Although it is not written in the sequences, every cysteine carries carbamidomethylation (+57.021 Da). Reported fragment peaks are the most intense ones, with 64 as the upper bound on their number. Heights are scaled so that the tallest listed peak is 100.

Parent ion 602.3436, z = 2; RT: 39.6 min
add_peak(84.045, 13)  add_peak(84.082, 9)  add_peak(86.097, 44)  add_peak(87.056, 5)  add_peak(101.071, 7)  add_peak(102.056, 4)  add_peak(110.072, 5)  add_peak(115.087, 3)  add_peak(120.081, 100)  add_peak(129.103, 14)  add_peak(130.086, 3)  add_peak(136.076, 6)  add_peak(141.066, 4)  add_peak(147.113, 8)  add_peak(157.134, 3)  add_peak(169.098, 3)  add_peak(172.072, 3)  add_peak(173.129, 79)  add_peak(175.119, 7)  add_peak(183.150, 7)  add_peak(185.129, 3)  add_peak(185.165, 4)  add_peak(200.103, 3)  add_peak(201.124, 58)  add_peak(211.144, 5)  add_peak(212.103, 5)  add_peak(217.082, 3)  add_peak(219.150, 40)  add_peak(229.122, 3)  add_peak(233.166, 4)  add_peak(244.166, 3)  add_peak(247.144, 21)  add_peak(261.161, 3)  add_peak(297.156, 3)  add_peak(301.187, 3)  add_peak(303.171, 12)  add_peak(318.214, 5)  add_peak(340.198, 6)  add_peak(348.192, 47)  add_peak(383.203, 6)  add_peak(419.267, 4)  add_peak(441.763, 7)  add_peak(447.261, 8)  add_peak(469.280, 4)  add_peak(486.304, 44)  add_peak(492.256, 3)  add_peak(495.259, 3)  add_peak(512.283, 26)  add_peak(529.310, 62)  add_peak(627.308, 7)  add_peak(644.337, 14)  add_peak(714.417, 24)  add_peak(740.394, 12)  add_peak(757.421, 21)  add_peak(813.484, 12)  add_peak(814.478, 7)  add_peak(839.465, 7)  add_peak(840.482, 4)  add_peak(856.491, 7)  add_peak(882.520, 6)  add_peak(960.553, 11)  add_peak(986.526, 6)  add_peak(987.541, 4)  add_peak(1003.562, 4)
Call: SLFVIDPNK[Carbamyl]K (probable, 90%)
Modified residues: carbamylation on K9
Monoisotopic mass: 1202.6659 Da
Error: +5.6 ppm
Intensity explained: 72%
Order not fixed by the main ion series: S1-L2, P7-N8
Marked peaks:
120.08  immonium F
173.13  a2
529.31  y4
201.12  b2
348.19  b3
86.10  immonium L/I
219.15  int FV-CO
512.28  y4-NH3
247.14  int FV
757.42  y6
644.34  y5
129.10  y1-H2O
740.39  y6-NH3
84.08  immonium K-NH3
447.26  b4
147.11  y1
839.47  y7-NH3
856.49  y7
627.31  y5-NH3
383.20  int PNK[Carbamyl]
986.53  y8-NH3
318.21  y2
212.10  int PN
87.06  immonium N
419.27  a4
1003.56  y8
233.17  int LF-CO
301.19  y2-NH3
130.09  y1-NH3
261.16  int LF

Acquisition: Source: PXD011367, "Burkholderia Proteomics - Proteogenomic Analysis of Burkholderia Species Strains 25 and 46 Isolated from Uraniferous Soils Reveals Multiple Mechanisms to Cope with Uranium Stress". The biological source of the sample is Burkholderia sp. H5.7(2011). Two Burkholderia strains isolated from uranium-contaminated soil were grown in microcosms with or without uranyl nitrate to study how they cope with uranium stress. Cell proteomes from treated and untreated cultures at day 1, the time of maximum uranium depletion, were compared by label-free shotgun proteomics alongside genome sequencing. Conditions of this sample: strain: SRS-46; genome: SAMN08567954; material: cells; treatment: untreated (no uranium); dose: 0 µM uranium; time: 1 day; medium: 4 M medium with 0.04% yeast extract. The digest was prepared with trypsin. The measurements were made on Q Exactive.